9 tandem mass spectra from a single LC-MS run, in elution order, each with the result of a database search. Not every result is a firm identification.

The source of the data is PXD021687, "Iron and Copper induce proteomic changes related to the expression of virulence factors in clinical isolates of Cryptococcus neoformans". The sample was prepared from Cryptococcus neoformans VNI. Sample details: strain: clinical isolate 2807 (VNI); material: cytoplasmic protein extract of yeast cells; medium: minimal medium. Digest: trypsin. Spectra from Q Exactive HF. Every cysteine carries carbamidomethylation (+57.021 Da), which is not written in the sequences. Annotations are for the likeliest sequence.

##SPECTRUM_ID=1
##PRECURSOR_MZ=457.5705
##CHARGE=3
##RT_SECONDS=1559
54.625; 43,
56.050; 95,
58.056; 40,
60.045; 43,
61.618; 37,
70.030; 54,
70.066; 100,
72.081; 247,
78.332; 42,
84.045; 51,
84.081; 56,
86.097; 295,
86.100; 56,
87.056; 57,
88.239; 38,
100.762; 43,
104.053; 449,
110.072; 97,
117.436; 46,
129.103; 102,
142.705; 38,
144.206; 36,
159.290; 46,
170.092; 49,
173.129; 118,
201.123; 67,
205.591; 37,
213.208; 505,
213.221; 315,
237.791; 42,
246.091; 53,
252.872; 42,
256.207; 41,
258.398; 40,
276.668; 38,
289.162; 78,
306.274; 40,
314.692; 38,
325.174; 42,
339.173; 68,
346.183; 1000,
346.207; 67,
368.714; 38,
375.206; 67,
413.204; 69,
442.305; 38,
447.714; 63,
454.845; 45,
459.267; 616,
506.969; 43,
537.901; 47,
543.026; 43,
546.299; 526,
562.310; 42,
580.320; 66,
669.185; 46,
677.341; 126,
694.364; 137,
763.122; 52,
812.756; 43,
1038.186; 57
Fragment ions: [(60.05, "imm. S"), (72.08, "imm. V"), (84.08, "imm. K-NH3"), (86.10, "imm. L/I"), (87.06, "imm. N"), (104.05, "imm. M"), (110.07, "imm. H"), (173.13, "internal SL-CO"), (201.12, "internal SL"), (246.09, "internal NM"), (289.16, "y3"), (339.17, "y7^2+"), (346.18, "y4"), (413.20, "b8^2+"), (447.71, "b9-H2O^2+"), (459.27, "y5"), (546.30, "y6"), (562.31, "b6-H2O"), (580.32, "b6"), (677.34, "y7"), (694.36, "b7")]
Rank 1: HKGSVANMSLGGGR
P(correct): 90%
Elemental formula: C55H95N21O18S
Organism: Cryptococcus neoformans
Measured neutral mass: 1369.690 Da

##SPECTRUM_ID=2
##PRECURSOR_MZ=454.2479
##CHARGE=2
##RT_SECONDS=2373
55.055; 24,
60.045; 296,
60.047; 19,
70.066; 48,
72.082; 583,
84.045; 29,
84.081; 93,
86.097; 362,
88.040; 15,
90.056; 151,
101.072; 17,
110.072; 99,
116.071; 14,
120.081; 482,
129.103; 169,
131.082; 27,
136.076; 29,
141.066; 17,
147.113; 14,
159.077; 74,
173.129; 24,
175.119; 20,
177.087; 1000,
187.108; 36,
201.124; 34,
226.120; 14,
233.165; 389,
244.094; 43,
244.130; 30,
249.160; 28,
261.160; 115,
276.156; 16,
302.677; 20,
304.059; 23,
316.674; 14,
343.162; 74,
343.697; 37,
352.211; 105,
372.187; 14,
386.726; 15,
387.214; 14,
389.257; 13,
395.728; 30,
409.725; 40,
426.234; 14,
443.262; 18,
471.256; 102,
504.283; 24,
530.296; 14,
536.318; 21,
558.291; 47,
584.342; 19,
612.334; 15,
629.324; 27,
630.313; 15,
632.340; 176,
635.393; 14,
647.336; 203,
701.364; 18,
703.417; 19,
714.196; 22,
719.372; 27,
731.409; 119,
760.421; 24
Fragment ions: [(60.05, "imm. S"), (72.08, "imm. V"), (84.05, "imm. Q-NH3"), (84.08, "imm. K-NH3"), (86.10, "imm. L/I"), (88.04, "imm. D"), (90.06, "y1"), (101.07, "imm. Q"), (120.08, "imm. F"), (159.08, "y2-H2O"), (177.09, "y2"), (187.11, "internal VS"), (233.17, "a2"), (244.09, "internal DQ"), (244.13, "b4-NH3^2+"), (261.16, "b2"), (276.16, "y3"), (316.67, "b5^2+"), (343.16, "internal DQV"), (372.19, "internal KDQ"), (389.26, "b3"), (409.73, "b7^2+"), (471.26, "internal KDQV"), (504.28, "b4"), (629.32, "y6-H2O"), (630.31, "y6-NH3"), (632.34, "b5"), (647.34, "y6"), (703.42, "a6"), (731.41, "b6"), (760.42, "y7")]
Rank 1: FLKDQVSA
P(correct): 99%
Elemental formula: C41H66N10O13
Organism: Cryptococcus neoformans
Measured neutral mass: 906.481 Da

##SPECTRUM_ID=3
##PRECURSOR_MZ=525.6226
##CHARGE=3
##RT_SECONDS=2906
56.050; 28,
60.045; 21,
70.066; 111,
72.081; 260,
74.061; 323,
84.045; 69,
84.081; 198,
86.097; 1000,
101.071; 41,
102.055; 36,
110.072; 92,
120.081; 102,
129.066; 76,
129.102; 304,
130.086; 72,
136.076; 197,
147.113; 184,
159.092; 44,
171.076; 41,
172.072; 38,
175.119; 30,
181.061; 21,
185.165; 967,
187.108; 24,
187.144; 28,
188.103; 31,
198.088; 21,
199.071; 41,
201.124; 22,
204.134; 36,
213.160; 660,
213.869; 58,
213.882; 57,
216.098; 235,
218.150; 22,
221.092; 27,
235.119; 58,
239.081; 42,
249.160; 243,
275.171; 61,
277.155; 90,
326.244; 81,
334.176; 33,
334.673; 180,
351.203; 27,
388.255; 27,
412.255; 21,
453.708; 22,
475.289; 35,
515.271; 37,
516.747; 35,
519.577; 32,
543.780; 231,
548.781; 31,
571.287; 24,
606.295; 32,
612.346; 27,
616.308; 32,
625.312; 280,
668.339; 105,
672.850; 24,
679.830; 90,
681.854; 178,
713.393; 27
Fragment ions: [(60.05, "imm. S"), (72.08, "imm. V"), (74.06, "y1^2+"), (84.05, "imm. Q-NH3"), (84.08, "imm. K-NH3"), (86.10, "imm. L/I"), (101.07, "imm. Q"), (110.07, "imm. H"), (129.07, "internal GA"), (129.10, "y1-H2O"), (130.09, "y1-NH3"), (136.08, "imm. Y"), (147.11, "y1"), (185.17, "a2"), (201.12, "y2-NH3"), (213.16, "b2"), (218.15, "y2"), (221.09, "internal YG"), (249.16, "internal IY-CO"), (275.17, "y3"), (277.16, "internal IY"), (326.24, "b3"), (334.18, "internal IYG"), (388.26, "y4"), (475.29, "y5"), (515.27, "y10^2+"), (543.78, "y11^2+"), (612.35, "y6"), (616.31, "y12-H2O^2+"), (625.31, "y12^2+"), (672.85, "y13-H2O^2+"), (681.85, "y13^2+"), (713.39, "y7")]
Rank 1: LVIYGSTQTHSIGAK
P(correct): 99%
Elemental formula: C70H115N19O22
Organism: Cryptococcus neoformans
Measured neutral mass: 1573.846 Da

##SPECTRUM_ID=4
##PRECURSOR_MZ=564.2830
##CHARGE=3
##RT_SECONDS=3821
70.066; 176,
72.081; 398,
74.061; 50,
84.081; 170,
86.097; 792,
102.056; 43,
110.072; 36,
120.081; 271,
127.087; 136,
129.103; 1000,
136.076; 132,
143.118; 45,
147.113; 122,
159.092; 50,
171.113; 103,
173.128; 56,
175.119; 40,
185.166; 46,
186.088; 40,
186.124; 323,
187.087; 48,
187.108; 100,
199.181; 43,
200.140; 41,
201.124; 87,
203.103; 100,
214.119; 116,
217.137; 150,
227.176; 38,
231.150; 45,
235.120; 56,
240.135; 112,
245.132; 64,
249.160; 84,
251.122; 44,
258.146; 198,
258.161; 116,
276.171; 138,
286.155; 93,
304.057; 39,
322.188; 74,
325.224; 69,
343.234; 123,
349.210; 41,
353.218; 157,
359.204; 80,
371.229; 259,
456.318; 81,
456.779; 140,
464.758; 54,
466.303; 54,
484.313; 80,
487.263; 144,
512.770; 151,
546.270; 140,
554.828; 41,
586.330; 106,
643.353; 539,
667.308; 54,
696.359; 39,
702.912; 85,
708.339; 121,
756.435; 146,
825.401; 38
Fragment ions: [(74.06, "y1^2+"), (84.08, "imm. K-NH3"), (102.06, "imm. E"), (120.08, "imm. F"), (129.10, "y1-H2O"), (147.11, "y1"), (258.16, "b2-H2O"), (276.17, "b2"), (349.21, "y3"), (512.77, "y9^2+"), (667.31, "b5"), (696.36, "y6"), (708.34, "y12^2+"), (825.40, "y7")]
Rank 1: FKFEDAKEAFETTK
P(correct): 90%
Elemental formula: C78H115N17O25
Organism: Cryptococcus neoformans
Measured neutral mass: 1689.827 Da

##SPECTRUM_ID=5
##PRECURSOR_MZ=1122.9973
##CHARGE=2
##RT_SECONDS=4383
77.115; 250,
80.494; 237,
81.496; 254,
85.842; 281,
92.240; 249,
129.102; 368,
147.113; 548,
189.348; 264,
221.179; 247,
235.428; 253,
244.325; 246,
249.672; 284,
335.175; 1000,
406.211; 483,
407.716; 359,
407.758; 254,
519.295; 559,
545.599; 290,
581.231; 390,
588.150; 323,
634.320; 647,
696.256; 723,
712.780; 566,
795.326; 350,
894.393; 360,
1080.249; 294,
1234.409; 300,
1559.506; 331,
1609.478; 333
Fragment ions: [(129.10, "y1-H2O"), (147.11, "y1"), (335.18, "y3"), (406.21, "y4"), (519.30, "y5"), (581.23, "b6"), (634.32, "y6"), (696.26, "b7"), (795.33, "b8"), (894.39, "b9")]
Rank 1: DAAADHDVVVSCANADDLAGMK
P(correct): 90%
Elemental formula: C90H145N27O36S2
Organism: Cryptococcus neoformans
Measured neutral mass: 2243.980 Da

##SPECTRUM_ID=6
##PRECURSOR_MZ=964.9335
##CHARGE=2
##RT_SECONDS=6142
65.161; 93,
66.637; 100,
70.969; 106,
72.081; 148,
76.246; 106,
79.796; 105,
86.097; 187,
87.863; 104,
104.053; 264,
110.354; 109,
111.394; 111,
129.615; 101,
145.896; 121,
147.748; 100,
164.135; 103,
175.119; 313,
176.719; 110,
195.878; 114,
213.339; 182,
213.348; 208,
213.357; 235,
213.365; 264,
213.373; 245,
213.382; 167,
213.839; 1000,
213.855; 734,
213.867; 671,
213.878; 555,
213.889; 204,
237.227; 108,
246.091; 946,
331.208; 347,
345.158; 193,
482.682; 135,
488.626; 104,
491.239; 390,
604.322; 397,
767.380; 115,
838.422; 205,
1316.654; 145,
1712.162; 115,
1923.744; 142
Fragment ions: [(72.08, "imm. V"), (86.10, "imm. L/I"), (104.05, "imm. M"), (175.12, "y1"), (246.09, "b2"), (331.21, "y3"), (345.16, "b3"), (491.24, "y4"), (604.32, "y5"), (767.38, "y6"), (838.42, "y7")]
Rank 1: MNVDTDTQWAYLCGVR
P(correct): 99%
Elemental formula: C82H125N23O27S2
Organism: Cryptococcus neoformans
Measured neutral mass: 1927.852 Da

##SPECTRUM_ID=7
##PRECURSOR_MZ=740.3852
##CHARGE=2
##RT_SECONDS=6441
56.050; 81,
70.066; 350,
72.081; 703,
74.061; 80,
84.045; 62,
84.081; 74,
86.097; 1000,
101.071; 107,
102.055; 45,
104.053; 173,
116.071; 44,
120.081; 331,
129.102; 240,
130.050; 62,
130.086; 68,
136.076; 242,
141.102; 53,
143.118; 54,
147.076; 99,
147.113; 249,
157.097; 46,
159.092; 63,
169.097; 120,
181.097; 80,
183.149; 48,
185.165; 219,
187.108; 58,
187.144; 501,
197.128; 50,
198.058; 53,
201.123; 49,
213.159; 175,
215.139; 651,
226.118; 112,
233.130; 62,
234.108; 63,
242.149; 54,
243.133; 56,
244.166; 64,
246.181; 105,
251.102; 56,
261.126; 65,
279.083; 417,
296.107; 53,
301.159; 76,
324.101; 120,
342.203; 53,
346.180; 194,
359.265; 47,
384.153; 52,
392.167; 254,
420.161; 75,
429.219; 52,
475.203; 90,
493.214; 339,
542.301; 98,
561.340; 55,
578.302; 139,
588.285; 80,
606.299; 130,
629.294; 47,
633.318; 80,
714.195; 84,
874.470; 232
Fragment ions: [(70.07, "imm. P"), (72.08, "imm. V"), (74.06, "a1"), (84.08, "imm. K-NH3"), (86.10, "imm. L/I"), (104.05, "imm. M"), (129.10, "y1-H2O"), (130.09, "y1-NH3"), (147.11, "y1"), (185.17, "internal LV-CO"), (187.14, "a2"), (197.13, "b2-H2O"), (213.16, "internal LV"), (215.14, "b2"), (233.13, "internal M(+15.99)L-CO"), (246.18, "y2"), (261.13, "internal M(+15.99)L"), (279.08, "internal MM(+15.99)"), (346.18, "b3"), (359.27, "y3"), (392.17, "internal LMM(+15.99)"), (429.22, "b4-CH4SO"), (475.20, "b4-H2O"), (493.21, "b4"), (542.30, "b5-CH4SO"), (561.34, "y5"), (578.30, "a5"), (588.29, "b5-H2O"), (606.30, "b5"), (629.29, "internal PTDMAL"), (633.32, "y11^2+"), (874.47, "y8")]
Rank 1: TLMM(+15.99)LPTDMALVK
P(correct): 99%
Elemental formula: C64H114N14O19S3
Organism: Cryptococcus neoformans
Measured neutral mass: 1478.756 Da

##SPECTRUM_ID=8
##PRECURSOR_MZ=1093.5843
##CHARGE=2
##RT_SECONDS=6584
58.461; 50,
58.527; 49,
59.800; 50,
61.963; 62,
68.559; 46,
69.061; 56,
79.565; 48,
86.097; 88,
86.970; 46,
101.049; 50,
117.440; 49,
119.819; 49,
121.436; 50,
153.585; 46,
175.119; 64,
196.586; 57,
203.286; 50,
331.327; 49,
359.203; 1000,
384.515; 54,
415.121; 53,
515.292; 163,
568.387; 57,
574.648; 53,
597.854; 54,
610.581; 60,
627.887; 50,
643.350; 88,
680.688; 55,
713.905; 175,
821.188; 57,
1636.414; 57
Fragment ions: [(86.10, "imm. L/I"), (175.12, "y1"), (359.20, "y3"), (515.29, "y5"), (643.35, "y6"), (713.91, "y14-H2O^2+")]
Rank 1: LENSQGLGAFTALQLQGVPSR
P(correct): 60%
Competing matches: other (40%)
Measured neutral mass: 2185.154 Da

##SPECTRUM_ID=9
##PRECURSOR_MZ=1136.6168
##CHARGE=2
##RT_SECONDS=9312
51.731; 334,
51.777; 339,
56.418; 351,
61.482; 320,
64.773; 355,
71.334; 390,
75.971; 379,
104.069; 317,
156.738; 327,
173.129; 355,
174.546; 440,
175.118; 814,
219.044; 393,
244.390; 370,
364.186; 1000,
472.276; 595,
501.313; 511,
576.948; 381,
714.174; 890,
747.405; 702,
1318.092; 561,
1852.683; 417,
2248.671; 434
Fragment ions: [(173.13, "a2"), (175.12, "y1"), (364.19, "b3"), (501.31, "y4"), (747.41, "b7")]
Rank 1: TVYVGNLPAEASVDELLNLVR
P(correct): 60%
Competing matches: other (40%)
Measured neutral mass: 2271.219 Da